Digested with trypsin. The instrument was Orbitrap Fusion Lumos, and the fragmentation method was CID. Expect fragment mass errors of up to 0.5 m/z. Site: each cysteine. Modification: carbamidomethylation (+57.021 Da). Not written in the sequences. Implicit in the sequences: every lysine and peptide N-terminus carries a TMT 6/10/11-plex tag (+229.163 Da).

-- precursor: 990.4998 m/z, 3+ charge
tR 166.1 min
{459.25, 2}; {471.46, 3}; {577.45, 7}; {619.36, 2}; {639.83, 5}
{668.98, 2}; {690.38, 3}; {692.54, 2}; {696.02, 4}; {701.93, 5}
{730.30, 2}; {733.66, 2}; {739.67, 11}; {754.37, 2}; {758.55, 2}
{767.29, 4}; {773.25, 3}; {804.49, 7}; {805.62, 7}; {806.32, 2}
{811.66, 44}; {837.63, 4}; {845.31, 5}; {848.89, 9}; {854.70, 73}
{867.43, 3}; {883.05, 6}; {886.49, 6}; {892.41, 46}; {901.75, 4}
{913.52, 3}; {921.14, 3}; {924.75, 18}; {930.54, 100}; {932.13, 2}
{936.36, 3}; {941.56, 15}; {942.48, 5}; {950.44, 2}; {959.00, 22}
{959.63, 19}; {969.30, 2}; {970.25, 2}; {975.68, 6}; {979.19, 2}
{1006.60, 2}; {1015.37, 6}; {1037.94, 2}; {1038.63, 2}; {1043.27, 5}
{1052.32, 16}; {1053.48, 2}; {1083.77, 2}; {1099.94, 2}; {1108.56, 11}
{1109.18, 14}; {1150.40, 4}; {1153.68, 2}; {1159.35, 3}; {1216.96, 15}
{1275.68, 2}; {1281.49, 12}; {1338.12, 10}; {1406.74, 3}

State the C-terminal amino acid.
Y (tyrosine).

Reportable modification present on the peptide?
No, none.

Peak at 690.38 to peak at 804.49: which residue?
The difference is 114.11, which corresponds to asparagine (N), residue mass 114.04.

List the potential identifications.
  EFIANHPDYKQDSVITDEINY	near certain

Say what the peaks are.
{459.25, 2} [unknown]; {471.46, 3} [b6²⁺]; {577.45, 7} [b8²⁺]; {619.36, 2} [b3]; {639.83, 5} [unknown]
{668.98, 2} [unknown]; {690.38, 3} [b4]; {692.54, 2} [unknown]; {696.02, 4} [unknown]; {701.93, 5} [unknown]
{730.30, 2} [unknown]; {733.66, 2} [unknown]; {739.67, 11} [b15³⁺]; {754.37, 2} [unknown]; {758.55, 2} [unknown]
{767.29, 4} [unknown]; {773.25, 3} [unknown]; {804.49, 7} [b5]; {805.62, 7} [unknown]; {806.32, 2} [unknown]
{811.66, 44} [b17³⁺]; {837.63, 4} [b10²⁺]; {845.31, 5} [unknown]; {848.89, 9} [unknown]; {854.70, 73} [b18³⁺]
{867.43, 3} [y7]; {883.05, 6} [unknown]; {886.49, 6} [unknown]; {892.41, 46} [b19³⁺ or b11-H2O²⁺]; {901.75, 4} [b11²⁺]
{913.52, 3} [a6]; {921.14, 3} [unknown]; {924.75, 18} [unknown]; {930.54, 100} [b20³⁺]; {932.13, 2} [unknown]
{936.36, 3} [unknown]; {941.56, 15} [b6]; {942.48, 5} [b6+i]; {950.44, 2} [unknown]; {959.00, 22} [b12²⁺]
{959.63, 19} [unknown]; {969.30, 2} [unknown]; {970.25, 2} [unknown]; {975.68, 6} [unknown]; {979.19, 2} [unknown]
{1006.60, 2} [unknown]; {1015.37, 6} [unknown]; {1037.94, 2} [unknown]; {1038.63, 2} [unknown]; {1043.27, 5} [unknown]
{1052.32, 16} [b14²⁺]; {1053.48, 2} [unknown]; {1083.77, 2} [unknown]; {1099.94, 2} [unknown]; {1108.56, 11} [b15²⁺]
{1109.18, 14} [unknown]; {1150.40, 4} [unknown]; {1153.68, 2} [unknown]; {1159.35, 3} [b16²⁺]; {1216.96, 15} [b17²⁺]
{1275.68, 2} [unknown]; {1281.49, 12} [b18²⁺]; {1338.12, 10} [b19²⁺]; {1406.74, 3} [unknown]

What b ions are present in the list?
b3, b4, b5, b6, b8, b10, b11, b12, b14, b15, b16, b17, b18, b19 and b20.

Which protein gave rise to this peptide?
Glutamate--cysteine ligase catalytic subunit (Gclc, P19468), residues 579 to 599.

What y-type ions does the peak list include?
y7.

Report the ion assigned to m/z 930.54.
The annotation at m/z 930.54 is b20³⁺, which stands for the first 20 residues (EFIANHPDYKQDSVITDEIN), charge 3+.